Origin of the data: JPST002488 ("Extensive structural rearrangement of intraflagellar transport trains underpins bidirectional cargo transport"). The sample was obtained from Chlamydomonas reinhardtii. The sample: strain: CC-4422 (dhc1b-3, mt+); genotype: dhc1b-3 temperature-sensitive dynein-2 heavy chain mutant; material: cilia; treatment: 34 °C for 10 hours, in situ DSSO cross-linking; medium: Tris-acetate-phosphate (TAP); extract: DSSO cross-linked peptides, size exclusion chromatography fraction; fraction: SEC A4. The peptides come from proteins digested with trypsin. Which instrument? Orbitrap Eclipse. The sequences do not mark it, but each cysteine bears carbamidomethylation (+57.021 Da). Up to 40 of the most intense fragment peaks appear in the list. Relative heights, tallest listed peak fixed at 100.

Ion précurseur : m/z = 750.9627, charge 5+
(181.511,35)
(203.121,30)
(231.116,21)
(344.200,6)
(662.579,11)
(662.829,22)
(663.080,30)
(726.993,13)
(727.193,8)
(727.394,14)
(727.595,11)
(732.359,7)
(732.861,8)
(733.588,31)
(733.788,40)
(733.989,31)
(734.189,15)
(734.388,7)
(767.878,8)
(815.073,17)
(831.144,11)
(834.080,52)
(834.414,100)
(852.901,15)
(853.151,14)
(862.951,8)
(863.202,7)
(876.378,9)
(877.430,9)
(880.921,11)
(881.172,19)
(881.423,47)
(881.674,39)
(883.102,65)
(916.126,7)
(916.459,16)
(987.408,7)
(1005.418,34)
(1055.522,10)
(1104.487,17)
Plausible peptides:
#1 MVLSGEGSDEVFGGYLYFHKAPNKEEFQSETVR (0.90)
Modifications: none
Chemical formula: C168H248N42O54S
Calculated monoisotopic mass: 3749.7672 Da
Backbone bonds with an ion: 10 of 32
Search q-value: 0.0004
Source protein: Asparagine synthetase [glutamine-hydrolyzing] (CHLRE_01g004300v5, A8JG07)
Residues: 345-377
Order taken from the database: M1-V2, S4-D9, G14-L16, Y17-K20, P22-R33
Assigned peaks: {"a2": 203.121, "b2": 231.116, "b3": 344.200, "y12^2+": 732.359, "y12^2+ iso1": 732.861, "y13^2+": 767.878, "y20^3+": 815.073, "y21^3+": 834.080, "y21^3+ iso1": 834.414, "b9": 876.378, "y22^3+": 883.102, "y23^3+": 916.126, "y23^3+ iso1": 916.459, "b10-H2O": 987.408, "b10": 1005.418, "y17^2+": 1055.522, "b11": 1104.487}